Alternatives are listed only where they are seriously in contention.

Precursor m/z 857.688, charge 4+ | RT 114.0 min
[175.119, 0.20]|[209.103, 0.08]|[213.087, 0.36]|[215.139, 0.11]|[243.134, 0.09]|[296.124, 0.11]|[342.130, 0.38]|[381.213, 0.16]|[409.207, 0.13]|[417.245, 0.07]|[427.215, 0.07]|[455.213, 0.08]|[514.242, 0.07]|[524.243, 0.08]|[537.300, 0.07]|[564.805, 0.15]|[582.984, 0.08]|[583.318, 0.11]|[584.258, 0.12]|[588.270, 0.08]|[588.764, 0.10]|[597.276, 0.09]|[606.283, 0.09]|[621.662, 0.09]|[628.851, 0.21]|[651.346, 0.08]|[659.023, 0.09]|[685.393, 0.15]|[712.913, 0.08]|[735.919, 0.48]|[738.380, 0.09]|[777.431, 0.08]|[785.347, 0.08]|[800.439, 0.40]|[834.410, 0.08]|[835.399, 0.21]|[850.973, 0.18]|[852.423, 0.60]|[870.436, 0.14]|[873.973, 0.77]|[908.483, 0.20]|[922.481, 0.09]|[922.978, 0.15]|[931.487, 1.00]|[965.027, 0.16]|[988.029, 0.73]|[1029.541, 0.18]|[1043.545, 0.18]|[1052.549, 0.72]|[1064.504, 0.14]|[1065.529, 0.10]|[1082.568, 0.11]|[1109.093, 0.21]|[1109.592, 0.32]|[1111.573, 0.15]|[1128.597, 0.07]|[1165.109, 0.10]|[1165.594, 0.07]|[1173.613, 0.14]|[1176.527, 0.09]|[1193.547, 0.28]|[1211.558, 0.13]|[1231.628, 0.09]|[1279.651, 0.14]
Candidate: EPSLKNSNPDEIEIDFETLKPS(fo)TLRELER (0.50) or EPSLKNSNPDEIEIDFETLKPST(fo)LRELER (0.30)
The doubt is over which residue is modified.
Protein: Bromodomain-containing protein 4 (BRD4, O60885)
Location: 641-669
Taxon: Homo sapiens
Observed mass: 3426.723 Da
Peak identities for the leading candidate: y15^2 at 931.49 | y14^2 at 873.97 | y16^2 at 988.03 | y17^2 at 1052.55 | b8-H2O at 852.42 | y12^2 at 735.92 | y13^2 at 800.44 | internal PDE at 342.13 | internal PD at 213.09 | y18^2+i at 1109.59 | b11-H2O at 1193.55 | y18^2 at 1109.09 | y10^2 at 628.85 | y1 at 175.12 | y17-H2O^2 at 1043.55 | y15-NH3^2 at 922.98 | y9-NH3 at 1111.57 | y9^2 at 564.81 | y11^2 at 685.39 | b10-H2O at 1064.50 | y21^2 at 1279.65 | y19^2 at 1173.61 | b8 at 870.44 | b4-H2O at 409.21 | b11 at 1211.56 | internal PDEIE at 584.26 | internal PS(fo)TLR at 583.32 | internal TL at 215.14 | b3-H2O at 296.12 | y19-NH3^2 at 1165.11 | y16^3 at 659.02 | b11^2 at 606.28 | b7-H2O at 738.38 | internal EI at 243.13 | y15-H2O^2 at 922.48 | b11-H2O^2 at 597.28 | b6-H2O at 651.35 | internal PDEI at 455.21 | y14^3 at 582.98 | y3 at 417.25 | y9 at 1128.60 | b4 at 427.22 | b5-H2O at 537.30

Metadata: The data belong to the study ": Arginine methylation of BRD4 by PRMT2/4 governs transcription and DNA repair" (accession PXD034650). Organism(s): Homo sapiens. The sample: strain: HEK293T; material: Myc-BRD4 immunoprecipitate gel band; genotype: overexpression of Myc-BRD4. Protease: trypsin. MS instrument: Orbitrap Fusion Lumos | fragmentation: HCD.